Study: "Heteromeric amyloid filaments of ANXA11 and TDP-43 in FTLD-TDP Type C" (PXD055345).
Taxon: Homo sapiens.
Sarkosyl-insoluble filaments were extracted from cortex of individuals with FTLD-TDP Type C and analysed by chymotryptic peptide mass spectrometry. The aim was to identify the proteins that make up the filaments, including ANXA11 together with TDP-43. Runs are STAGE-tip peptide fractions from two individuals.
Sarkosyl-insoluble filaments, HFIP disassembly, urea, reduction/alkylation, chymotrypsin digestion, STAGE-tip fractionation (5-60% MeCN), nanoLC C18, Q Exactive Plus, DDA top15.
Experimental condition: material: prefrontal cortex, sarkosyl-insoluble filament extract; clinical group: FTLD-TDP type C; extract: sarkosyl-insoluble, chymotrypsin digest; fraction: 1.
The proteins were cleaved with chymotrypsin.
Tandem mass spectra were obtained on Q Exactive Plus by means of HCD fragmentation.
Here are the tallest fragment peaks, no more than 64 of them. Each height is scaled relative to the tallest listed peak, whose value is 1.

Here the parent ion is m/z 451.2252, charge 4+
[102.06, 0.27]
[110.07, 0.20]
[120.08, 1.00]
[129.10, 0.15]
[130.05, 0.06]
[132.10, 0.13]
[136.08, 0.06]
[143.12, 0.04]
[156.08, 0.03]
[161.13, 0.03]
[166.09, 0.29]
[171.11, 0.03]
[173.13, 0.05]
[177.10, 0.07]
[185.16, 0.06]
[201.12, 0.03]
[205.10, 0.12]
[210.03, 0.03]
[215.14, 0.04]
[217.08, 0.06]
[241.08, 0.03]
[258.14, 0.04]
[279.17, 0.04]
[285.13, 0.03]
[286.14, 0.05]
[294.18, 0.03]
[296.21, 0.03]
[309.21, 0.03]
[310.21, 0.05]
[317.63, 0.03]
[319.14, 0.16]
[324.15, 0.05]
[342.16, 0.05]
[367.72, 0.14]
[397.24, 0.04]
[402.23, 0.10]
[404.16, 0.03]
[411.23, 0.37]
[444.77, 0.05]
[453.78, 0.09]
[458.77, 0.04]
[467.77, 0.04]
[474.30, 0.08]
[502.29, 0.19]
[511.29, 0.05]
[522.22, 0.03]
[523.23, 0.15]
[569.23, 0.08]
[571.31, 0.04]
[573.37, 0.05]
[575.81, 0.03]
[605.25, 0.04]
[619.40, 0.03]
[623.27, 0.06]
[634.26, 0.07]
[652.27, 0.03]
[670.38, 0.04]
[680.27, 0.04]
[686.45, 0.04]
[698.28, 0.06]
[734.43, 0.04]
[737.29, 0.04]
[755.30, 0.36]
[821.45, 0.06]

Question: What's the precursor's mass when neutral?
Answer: 1800.872 Da, where the mass equals 4 times (m/z − 1.00728).

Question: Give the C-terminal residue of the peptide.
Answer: The residue is tyrosine (Y).

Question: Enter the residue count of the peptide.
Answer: It contains 15 residues.

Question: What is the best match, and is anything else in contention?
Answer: IVRLHDSISEEGFHY
Estimated confidence: 0.99

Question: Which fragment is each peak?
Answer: [(102.06, "E immonium"), (110.07, "H immonium"), (120.08, "F immonium"), (136.08, "Y immonium"), (173.13, "internal-SI-CO"), (177.10, "internal-GF-CO"), (185.16, "a2"), (201.12, "internal-SI"), (205.10, "internal-GF"), (217.08, "internal-SE"), (285.13, "internal-FH"), (310.21, "b5^2"), (317.63, "y5-H2O^2"), (319.14, "y2"), (342.16, "internal-GFH"), (367.72, "b6^2"), (402.23, "b7-H2O^2"), (411.23, "b7^2"), (458.77, "b8-H2O^2"), (467.77, "b8^2"), (502.29, "b9-H2O^2"), (511.29, "b9^2"), (523.23, "y4"), (575.81, "b10^2"), (619.40, "b5"), (634.26, "y5-H2O"), (652.27, "y5"), (734.43, "b6"), (821.45, "b7")]